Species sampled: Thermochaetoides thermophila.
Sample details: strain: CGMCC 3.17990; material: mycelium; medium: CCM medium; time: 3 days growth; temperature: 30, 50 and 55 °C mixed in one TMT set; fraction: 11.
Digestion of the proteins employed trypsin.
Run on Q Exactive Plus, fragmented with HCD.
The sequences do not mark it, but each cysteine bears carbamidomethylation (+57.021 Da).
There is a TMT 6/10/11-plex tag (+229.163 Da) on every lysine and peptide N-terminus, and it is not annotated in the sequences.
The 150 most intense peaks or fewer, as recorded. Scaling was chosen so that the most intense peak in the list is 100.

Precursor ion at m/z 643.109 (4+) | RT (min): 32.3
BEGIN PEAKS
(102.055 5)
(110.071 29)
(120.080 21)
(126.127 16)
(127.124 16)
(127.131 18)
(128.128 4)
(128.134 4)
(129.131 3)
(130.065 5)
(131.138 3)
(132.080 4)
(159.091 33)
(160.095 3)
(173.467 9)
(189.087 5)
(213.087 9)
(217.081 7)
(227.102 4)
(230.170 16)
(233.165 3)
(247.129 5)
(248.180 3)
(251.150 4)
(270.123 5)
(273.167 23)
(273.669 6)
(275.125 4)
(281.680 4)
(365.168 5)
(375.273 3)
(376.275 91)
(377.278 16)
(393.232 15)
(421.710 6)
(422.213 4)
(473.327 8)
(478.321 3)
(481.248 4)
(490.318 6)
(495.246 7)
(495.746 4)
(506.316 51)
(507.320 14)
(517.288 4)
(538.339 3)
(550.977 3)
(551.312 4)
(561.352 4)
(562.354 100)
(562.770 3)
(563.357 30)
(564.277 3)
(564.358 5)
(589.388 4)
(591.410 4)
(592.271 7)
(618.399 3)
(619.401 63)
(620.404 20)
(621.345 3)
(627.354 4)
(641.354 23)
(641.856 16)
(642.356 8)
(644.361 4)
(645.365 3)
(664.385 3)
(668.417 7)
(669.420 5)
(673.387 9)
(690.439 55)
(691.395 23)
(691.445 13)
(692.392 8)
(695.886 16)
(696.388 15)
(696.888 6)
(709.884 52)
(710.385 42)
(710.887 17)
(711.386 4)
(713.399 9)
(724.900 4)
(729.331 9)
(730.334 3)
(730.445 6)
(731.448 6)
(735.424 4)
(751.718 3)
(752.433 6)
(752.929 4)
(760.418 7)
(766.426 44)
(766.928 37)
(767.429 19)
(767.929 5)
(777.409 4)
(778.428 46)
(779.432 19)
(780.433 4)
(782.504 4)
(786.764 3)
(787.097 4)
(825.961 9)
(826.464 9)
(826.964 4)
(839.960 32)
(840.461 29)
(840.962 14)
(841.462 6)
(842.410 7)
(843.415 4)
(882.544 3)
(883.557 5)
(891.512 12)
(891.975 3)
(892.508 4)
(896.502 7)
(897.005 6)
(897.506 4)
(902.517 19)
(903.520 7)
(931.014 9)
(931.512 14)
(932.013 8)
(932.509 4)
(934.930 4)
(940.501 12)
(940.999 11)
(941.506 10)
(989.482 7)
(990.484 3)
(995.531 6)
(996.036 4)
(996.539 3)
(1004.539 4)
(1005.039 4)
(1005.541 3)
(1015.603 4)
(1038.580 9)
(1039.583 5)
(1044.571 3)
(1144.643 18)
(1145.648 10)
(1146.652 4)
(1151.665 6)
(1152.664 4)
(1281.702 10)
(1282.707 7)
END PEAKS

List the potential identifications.
* YLIAPDIEHHLFLSEWK	99%

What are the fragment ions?
102.055 (immonium E) | 110.071 (immonium H) | 120.080 (immonium F) | 126.127 (tag reporter) | 127.124 (tag reporter) | 127.131 (tag reporter) | 128.128 (tag reporter) | 128.134 (tag reporter) | 129.131 (tag reporter) | 131.138 (tag reporter) | 159.091 (immonium W) | 160.095 (immonium W isotope) | 189.087 (internal-SE-CO) | 213.087 (internal-PD) | 217.081 (internal-SE) | 230.170 (tag ion) | 247.129 (internal-HH-CO) | 251.150 (internal-HL) | 273.167 (y(2)-NH3²⁺) | 273.669 (y(2)-NH3²⁺ isotope) | 275.125 (internal-HH) | 281.680 (y(2)²⁺) | 376.275 (y(1)) | 377.278 (y(1) isotope) | 393.232 (b(1)) | 478.321 (a(2)) | 506.316 (b(2)) | 507.320 (b(2) isotope) | 562.354 (y(2)) | 563.357 (y(2) isotope) | 564.358 (y(2) 2nd isotope) | 591.410 (a(3)) | 592.271 (internal-PDIEH) | 619.401 (b(3)) | 620.404 (b(3) isotope) | 641.354 (b(9)²⁺) | 641.856 (b(9)²⁺ isotope) | 642.356 (b(9)²⁺ 2nd isotope) | 673.387 (y(3)-H2O) | 690.439 (b(4)) | 691.395 (y(3)) | 691.445 (b(4) isotope) | 692.392 (y(3) isotope) | 709.884 (b(10)²⁺) | 710.385 (b(10)²⁺ isotope) | 710.887 (b(10)²⁺ 2nd isotope) | 711.386 (b(10)²⁺ 3rd isotope) | 713.399 (y(9)²⁺) | 729.331 (internal-PDIEHH) | 730.334 (internal-PDIEHH isotope) | 760.418 (y(4)-H2O) | 766.426 (b(11)²⁺) | 766.928 (b(11)²⁺ isotope) | 767.429 (b(11)²⁺ 2nd isotope) | 767.929 (b(11)²⁺ 3rd isotope) | 778.428 (y(4)) | 779.432 (y(4) isotope) | 780.433 (y(4) 2nd isotope) | 839.960 (b(12)²⁺) | 840.461 (b(12)²⁺ isotope) | 840.962 (b(12)²⁺ 2nd isotope) | 841.462 (b(12)²⁺ 3rd isotope) | 891.512 (y(5)) | 891.975 (y(12)²⁺) | 892.508 (y(5) isotope) | 896.502 (b(13)²⁺) | 897.005 (b(13)²⁺ isotope) | 897.506 (b(13)²⁺ 2nd isotope) | 902.517 (b(6)) | 903.520 (b(6) isotope) | 931.014 (b(14)-H2O²⁺) | 931.512 (b(14)-H2O²⁺ isotope) | 932.013 (b(14)-H2O²⁺ 2nd isotope) | 932.509 (b(14)-H2O²⁺ 3rd isotope) | 940.501 (y(13)²⁺) | 940.999 (y(13)²⁺ isotope) | 941.506 (y(13)²⁺ 2nd isotope) | 995.531 (b(15)-H2O²⁺) | 996.036 (b(15)-H2O²⁺ isotope) | 996.539 (b(15)-H2O²⁺ 2nd isotope) | 1004.539 (b(15)²⁺) | 1005.039 (b(15)²⁺ isotope) | 1005.541 (b(15)²⁺ 2nd isotope) | 1015.603 (b(7)) | 1038.580 (y(6)) | 1039.583 (y(6) isotope) | 1144.643 (b(8)) | 1145.648 (b(8) isotope) | 1146.652 (b(8) 2nd isotope) | 1151.665 (y(7)) | 1152.664 (y(7) isotope) | 1281.702 (b(9)) | 1282.707 (b(9) isotope)

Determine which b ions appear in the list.
b1, b2, b3, b4, b6, b7, b8, b9, b10, b11, b12, b13 and b15.